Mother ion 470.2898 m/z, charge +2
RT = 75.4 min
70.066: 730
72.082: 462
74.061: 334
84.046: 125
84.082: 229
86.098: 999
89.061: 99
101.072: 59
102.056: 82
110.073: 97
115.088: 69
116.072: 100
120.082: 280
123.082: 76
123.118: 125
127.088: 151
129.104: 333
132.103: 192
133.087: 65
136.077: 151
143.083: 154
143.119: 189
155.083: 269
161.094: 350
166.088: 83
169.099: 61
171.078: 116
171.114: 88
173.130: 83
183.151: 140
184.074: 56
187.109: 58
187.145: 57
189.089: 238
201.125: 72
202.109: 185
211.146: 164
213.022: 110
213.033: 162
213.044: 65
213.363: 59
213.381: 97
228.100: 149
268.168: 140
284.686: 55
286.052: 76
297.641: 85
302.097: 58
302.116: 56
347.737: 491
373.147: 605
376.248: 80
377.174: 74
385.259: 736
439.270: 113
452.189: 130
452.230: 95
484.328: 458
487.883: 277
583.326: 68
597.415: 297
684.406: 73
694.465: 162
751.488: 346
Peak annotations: imm(P) at 70.066 | imm(V) at 72.082 | a1 at 74.061 | imm(L/I) at 86.098 | internal GP-CO at 127.088 | y1 at 132.103 | internal GP at 155.083 | a2 at 161.094 | b2-H2O at 171.078 | internal PL-CO at 183.151 | b2 at 189.089 | internal PL at 211.146 | b3-H2O at 228.100 | internal GPL at 268.168 | y6²⁺ at 347.737 | y7²⁺ at 376.248 | y3 at 385.259 | y4 at 484.328 | y5 at 597.415 | y6 at 694.465 | y7 at 751.488
Rank 1: TSGPLVPRL (confidence 0.99)
Modified residues: none | Error: +10.8 ppm | Cleavages seen: 6 of 8 | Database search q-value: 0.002 | Protein's organism: Homo sapiens | Order not fixed by the main ion series: T1-S2, P7-R8

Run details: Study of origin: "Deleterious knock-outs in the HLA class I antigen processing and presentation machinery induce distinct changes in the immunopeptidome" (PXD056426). Sample from Homo sapiens. Protease digestion: not performed. Peptides were fragmented with HCD and the spectra were recorded on Q Exactive HF.